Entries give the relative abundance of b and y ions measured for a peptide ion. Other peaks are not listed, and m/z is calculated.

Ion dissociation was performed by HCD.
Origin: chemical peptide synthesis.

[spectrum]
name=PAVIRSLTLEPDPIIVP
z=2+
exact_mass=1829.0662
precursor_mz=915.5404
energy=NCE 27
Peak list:
116.071/198 y(1)
215.139/205 y(2)
540.824/75 b(10)++
646.864/224 b(12)++
695.390/462 b(13)++
751.932/1000 b(14)++
808.475/583 b(15)++
858.009/408 b(16)++
951.599/161 b(9)
1080.641/424 b(10)
1292.721/258 b(12)
1293.730/105 y(12)
1502.858/90 b(14)
1615.942/103 b(15)

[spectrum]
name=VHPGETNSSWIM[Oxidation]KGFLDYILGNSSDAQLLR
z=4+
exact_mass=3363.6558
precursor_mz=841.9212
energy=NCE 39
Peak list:
175.119/351 y(1)
237.135/1000 b(2)
288.203/156 y(2)
368.175/14 b(7)++
391.209/14 b(4)
401.287/139 y(3)
520.251/37 b(5)
529.346/120 y(4)
548.246/21 b(10)++
600.383/528 y(5)
621.299/26 b(6)
715.410/234 y(6)
735.342/46 b(7)
802.442/300 y(7)
844.398/40 b(15)++
889.474/248 y(8)
900.941/26 b(16)++
909.406/74 b(9)
922.434/20 b(25)+++
958.454/80 b(17)++
1003.517/174 y(9)
1026.494/34 b(28)+++
1043.517/186 y(28)+++
1060.538/500 y(10)
1095.485/71 b(10)
1173.622/184 y(11)
1181.580/21 b(21)++
1208.569/82 b(11)
1355.605/35 b(12)

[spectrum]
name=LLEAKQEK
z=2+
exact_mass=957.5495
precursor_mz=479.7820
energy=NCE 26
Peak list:
147.113/1000 y(1)
227.175/167 b(2)
276.155/218 y(2)
356.218/39 b(3)
423.240/141 y(7)++
683.409/310 b(6)
732.389/261 y(6)

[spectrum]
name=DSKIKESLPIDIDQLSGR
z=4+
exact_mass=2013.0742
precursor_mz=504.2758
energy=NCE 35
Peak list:
160.090/15 y(3)++
166.084/2 b(3)++
175.119/130 y(1)
203.066/39 b(2)
216.632/33 y(4)++
232.140/142 y(2)
280.661/18 y(5)++
319.172/1000 y(3)
331.161/46 b(3)
333.522/6 b(9)+++
338.175/13 y(6)++
351.195/4 b(6)++
394.711/7 b(7)++
394.717/7 y(7)++
409.559/4 b(11)+++
432.257/533 y(4)
444.245/73 b(4)
451.253/88 b(8)++
499.779/144 b(9)++
556.322/125 b(10)++
557.299/42 y(10)++
560.315/203 y(5)
572.340/24 b(5)
613.835/517 b(11)++
613.841/517 y(11)++
670.377/51 b(12)++
675.342/118 y(6)
701.383/16 b(6)
727.891/66 b(13)++
788.415/25 b(7)
788.426/25 y(7)
791.920/12 b(14)++
848.462/3 b(15)++
901.499/117 b(8)
998.552/8 b(9)
1016.537/7 y(9)
1111.636/12 b(10)
1226.663/11 b(11)
1226.674/11 y(11)

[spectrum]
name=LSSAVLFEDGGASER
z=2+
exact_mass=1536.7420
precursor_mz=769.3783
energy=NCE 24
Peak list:
175.119/43 y(1)
201.123/66 b(2)
288.155/33 b(3)
304.162/29 y(2)
359.193/193 b(4)
391.194/87 y(3)
458.261/485 b(5)
462.231/41 y(4)
484.209/9 y(9)++
519.252/58 y(5)
540.751/27 y(10)++
571.345/222 b(6)
576.274/211 y(6)
590.286/23 y(11)++
625.804/12 y(12)++
669.320/41 y(13)++
691.301/273 y(7)
712.836/23 y(14)++
718.413/71 b(7)
820.343/529 y(8)
847.456/30 b(8)
962.483/27 b(9)
967.412/1000 y(9)
1019.504/7 b(10)
1076.526/7 b(11)
1080.496/948 y(10)
1147.563/14 b(12)
1179.564/226 y(11)
1234.595/3 b(13)
1250.601/44 y(12)
1337.633/50 y(13)
1363.638/4 b(14)
1424.665/15 y(14)

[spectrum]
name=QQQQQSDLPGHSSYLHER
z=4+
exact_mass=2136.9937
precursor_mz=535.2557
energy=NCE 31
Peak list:
175.119/32 y(1)
221.114/24 y(3)++
257.124/135 b(2)
277.656/5 y(4)++
304.162/36 y(2)
343.502/27 y(8)+++
359.188/5 y(5)++
362.509/6 y(9)+++
385.183/73 b(3)
394.860/323 y(10)+++
402.704/5 y(6)++
432.555/77 y(11)+++
441.220/89 y(3)
446.220/29 y(7)++
499.908/29 y(13)+++
513.242/71 b(4)
514.749/170 y(8)++
542.594/14 y(14)+++
543.260/123 y(9)++
554.305/43 y(4)
591.786/1000 y(10)++
641.300/21 b(5)
648.328/148 y(11)++
705.842/83 y(12)++
711.324/12 b(13)++
717.368/33 y(5)
749.358/168 y(13)++
804.400/88 y(6)
813.387/22 y(14)++
843.359/69 b(7)
891.432/148 y(7)
1028.491/13 y(8)
1085.512/23 y(9)
1182.565/22 y(10)

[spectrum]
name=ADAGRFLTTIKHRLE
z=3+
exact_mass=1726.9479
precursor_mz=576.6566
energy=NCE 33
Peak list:
148.060/240 y(1)
187.071/133 b(2)
258.108/25 b(3)
261.145/29 y(2)
277.656/178 y(4)++
341.703/196 y(5)++
366.195/25 b(7)++
398.245/93 y(6)++
416.719/40 b(8)++
417.246/151 y(3)
448.769/85 y(7)++
471.231/28 b(5)
499.293/59 y(8)++
554.305/1000 y(4)
555.835/16 y(9)++
618.299/58 b(6)
629.369/33 y(10)++
656.362/23 b(12)++
682.399/692 y(5)
731.383/103 b(7)
734.413/17 b(13)++
735.931/63 y(12)++
771.449/228 y(13)++
795.484/169 y(6)
828.963/192 y(14)++
832.431/81 b(8)
896.531/103 y(7)
933.479/222 b(9)
997.579/40 y(8)
1046.563/152 b(10)
1174.658/34 b(11)

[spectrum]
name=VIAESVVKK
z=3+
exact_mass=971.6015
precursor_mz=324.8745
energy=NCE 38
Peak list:
147.113/464 y(1)
187.642/5 y(3)++
213.160/145 b(2)
237.176/7 y(4)++
275.208/1000 y(2)
280.692/16 y(5)++
284.197/33 b(3)
374.276/445 y(3)
413.239/7 b(4)
473.345/82 y(4)
560.377/237 y(5)
689.419/75 y(6)
760.456/67 y(7)

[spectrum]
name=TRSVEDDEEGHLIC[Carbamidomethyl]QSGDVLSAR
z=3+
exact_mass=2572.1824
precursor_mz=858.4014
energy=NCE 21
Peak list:
175.119/74 y(1)
333.188/64 y(3)
446.272/79 y(4)
545.341/189 y(5)
628.263/572 b(11)++
684.805/921 b(12)++
688.326/151 b(6)
717.389/143 y(7)
728.372/72 y(13)++
741.347/1000 b(13)++
756.883/145 y(14)++
803.353/160 b(7)
804.421/154 y(8)
885.392/211 b(15)++
885.926/335 y(16)++
928.908/149 b(16)++
932.480/133 y(9)
943.439/170 y(17)++
1014.932/200 b(18)++
1061.438/102 b(9)
1092.510/414 y(10)
1118.460/61 b(10)
1200.043/87 b(22)++
1205.594/305 y(11)
1255.519/76 b(11)
1318.678/93 y(12)

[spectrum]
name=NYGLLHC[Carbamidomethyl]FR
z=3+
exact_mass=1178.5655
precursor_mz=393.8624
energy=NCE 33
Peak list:
175.119/212 y(1)
241.613/14 y(3)++
278.114/12 b(2)
310.142/1000 y(4)++
322.187/128 y(2)
335.135/6 b(3)
366.684/364 y(5)++
423.226/98 y(6)++
451.737/141 y(7)++
482.218/726 y(3)
533.269/11 y(8)++
619.277/648 y(4)
732.361/202 y(5)
845.445/40 y(6)
902.466/23 y(7)